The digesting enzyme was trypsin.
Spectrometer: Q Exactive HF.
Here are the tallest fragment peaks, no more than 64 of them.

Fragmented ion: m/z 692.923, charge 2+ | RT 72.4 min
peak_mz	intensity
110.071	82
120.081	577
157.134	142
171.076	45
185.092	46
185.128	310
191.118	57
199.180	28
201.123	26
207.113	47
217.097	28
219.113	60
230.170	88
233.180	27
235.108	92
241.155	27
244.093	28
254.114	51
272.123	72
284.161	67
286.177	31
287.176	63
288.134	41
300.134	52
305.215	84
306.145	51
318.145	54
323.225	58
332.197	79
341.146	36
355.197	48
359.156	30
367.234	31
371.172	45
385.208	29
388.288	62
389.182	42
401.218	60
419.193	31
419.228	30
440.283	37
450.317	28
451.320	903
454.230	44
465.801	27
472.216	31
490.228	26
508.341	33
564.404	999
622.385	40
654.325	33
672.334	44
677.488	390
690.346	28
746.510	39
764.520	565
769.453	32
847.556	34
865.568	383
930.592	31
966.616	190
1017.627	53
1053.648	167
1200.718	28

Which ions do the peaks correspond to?
m/z 451.320: y(1) +K[+304.2071]
m/z 564.404: y(2) +L
m/z 677.488: y(3) +L
m/z 764.520: y(4) +S
m/z 865.568: y(5) +T
m/z 966.616: y(6) +T
m/z 1053.648: y(7) +S
m/z 1200.718: y(8) +F
m/z 185.128: b(2) +IA
m/z 332.197: b(3) +F
m/z 419.228: b(4) +S
m/z 746.510: y(4)-H2O
m/z 847.556: y(5)-H2O
m/z 401.218: b(4)-H2O
m/z 690.346: b(7)-H2O
m/z 157.134: a(2)
m/z 191.118: int AF-CO
m/z 201.123: int SL
m/z 207.113: int FS-CO
m/z 217.097: int FS-H2O
m/z 219.113: int AF
m/z 235.108: int FS
m/z 288.134: int AFS-H2O
m/z 306.145: int AFS
m/z 120.081: immonium F
m/z 305.215: tag ion

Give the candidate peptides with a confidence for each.
IAFSTTSLLK[+304.2071] (99%)

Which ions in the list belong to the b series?
b2, b3 and b4.

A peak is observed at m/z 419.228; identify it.
Assignment for m/z 419.228: b(4), i.e. the first 4 residues (IAFS), charge 1+.

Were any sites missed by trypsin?
No missed sites.